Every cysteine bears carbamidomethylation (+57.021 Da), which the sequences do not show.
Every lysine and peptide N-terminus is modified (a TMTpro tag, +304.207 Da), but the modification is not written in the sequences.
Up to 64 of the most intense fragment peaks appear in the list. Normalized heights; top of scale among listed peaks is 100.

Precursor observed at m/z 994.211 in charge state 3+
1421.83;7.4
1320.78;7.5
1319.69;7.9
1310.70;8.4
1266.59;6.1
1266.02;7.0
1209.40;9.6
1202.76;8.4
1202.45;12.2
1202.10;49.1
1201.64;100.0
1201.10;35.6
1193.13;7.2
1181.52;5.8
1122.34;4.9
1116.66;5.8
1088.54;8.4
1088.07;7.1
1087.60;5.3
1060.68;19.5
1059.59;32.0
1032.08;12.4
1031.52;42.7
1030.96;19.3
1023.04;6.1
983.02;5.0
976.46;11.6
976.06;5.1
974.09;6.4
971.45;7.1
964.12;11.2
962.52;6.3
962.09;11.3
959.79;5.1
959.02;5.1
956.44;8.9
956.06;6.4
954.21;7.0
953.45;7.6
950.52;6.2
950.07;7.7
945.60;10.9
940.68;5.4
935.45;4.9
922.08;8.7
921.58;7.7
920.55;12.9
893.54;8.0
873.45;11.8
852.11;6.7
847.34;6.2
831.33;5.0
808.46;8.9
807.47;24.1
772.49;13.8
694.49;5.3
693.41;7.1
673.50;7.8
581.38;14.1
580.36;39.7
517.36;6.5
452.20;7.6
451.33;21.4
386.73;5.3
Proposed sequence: LVGVVTDAPYTSYENFLNIEK
ID confidence: confident, 99%
Lower-ranked matches: none found
Modifications: only the fixed ones; Share of listed intensity explained: 44%; Backbone bonds with an ion: 13 of 20; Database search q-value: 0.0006; Source protein: Protein serine/threonine kinase (KY5_4700, A0A291QDS2); Observed mass: 2979.611 Da; Residues the ladder does not order: L1-V2, G3-V4, D7-A8, P9-Y10, T11-Y13, N15-F16
Matched peaks: y1 451.33 | y2 580.36 | y3 693.41 | y4 807.47 | y5 920.55 | y7 1181.52 | y8 1310.70 | y11++ 831.33 | b2 517.36 | b4 673.50 | b5 772.49 | b6 873.45 | b8 1059.59 | b10 1319.69 | b16++ 1031.52 | b17++ 1087.60 | b19++ 1201.10 | y1 isotope 452.20 | y2 isotope 581.38 | y4 isotope 808.46 | y5 isotope 921.58 | b8 isotope 1060.68 | b10 isotope 1320.78

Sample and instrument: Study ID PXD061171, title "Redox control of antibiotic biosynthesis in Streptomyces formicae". The sample is from Streptomyces formicae. The sample: material: whole-cell biomass; medium: SFM agar; time: 5 days growth. Proteins were proteolysed with trypsin. Precursors were fragmented using CID; instrument: Orbitrap Eclipse. Expect fragment mass errors of up to 0.5 m/z.